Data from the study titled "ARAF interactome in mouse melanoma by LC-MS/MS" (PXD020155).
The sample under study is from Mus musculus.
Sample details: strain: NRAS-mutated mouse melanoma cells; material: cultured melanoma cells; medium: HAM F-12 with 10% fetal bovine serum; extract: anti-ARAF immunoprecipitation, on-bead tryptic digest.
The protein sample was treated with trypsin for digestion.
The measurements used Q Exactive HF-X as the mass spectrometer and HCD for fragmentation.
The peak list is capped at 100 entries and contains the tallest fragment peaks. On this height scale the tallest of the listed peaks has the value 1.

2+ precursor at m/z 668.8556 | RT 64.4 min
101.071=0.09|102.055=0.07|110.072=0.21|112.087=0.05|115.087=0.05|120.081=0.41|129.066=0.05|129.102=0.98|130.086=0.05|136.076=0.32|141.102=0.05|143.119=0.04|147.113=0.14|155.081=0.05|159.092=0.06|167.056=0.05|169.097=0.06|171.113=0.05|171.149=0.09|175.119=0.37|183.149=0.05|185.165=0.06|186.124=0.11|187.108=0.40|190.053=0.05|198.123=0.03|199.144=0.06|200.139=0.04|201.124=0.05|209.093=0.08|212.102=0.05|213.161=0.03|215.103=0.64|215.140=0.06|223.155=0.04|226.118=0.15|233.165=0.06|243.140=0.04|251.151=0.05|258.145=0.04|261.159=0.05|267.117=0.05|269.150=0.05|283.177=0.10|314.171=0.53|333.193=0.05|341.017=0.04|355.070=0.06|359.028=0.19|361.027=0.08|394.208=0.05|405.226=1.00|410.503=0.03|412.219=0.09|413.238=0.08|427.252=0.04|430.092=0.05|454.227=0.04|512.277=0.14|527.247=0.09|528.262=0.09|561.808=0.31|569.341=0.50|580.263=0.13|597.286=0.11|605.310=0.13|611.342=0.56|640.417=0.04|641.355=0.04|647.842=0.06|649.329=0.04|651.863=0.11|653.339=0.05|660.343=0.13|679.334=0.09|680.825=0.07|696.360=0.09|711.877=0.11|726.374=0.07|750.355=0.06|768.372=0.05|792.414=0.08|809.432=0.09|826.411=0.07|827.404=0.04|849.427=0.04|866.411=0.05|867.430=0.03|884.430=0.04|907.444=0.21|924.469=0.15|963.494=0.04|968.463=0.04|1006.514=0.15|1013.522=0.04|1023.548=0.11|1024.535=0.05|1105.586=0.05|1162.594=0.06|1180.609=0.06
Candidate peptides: {"DVVVDLVCYRR": 0.99}
PTMs: none
Calculated mass: 1335.6969 Da
Error: -0.2 ppm
Intensity explained: 51%
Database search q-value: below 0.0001
Ion assignments: 112.087 = imm. R-NH3; 136.076 = imm. Y; 171.149 = internal VV-CO; 175.119 = y1; 185.165 = internal LV-CO; 187.108 = a2; 199.144 = internal VV; 213.161 = internal LV; 215.103 = b2; 314.171 = b3; 405.226 = y6^2+; 413.238 = b4; 427.252 = internal VVDL; 454.227 = y7-NH3^2+; 512.277 = y8^2+; 528.262 = b5; 561.808 = y9^2+; 580.263 = y4-NH3; 597.286 = y4; 611.342 = y10^2+; 641.355 = b6; 660.343 = precursor-NH3^2+; 679.334 = y5-NH3; 696.360 = y5; 792.414 = y6-NH3; 809.432 = y6; 907.444 = y7-NH3; 924.469 = y7; 1006.514 = y8-NH3; 1023.548 = y8; 1105.586 = y9-NH3; 1162.594 = b10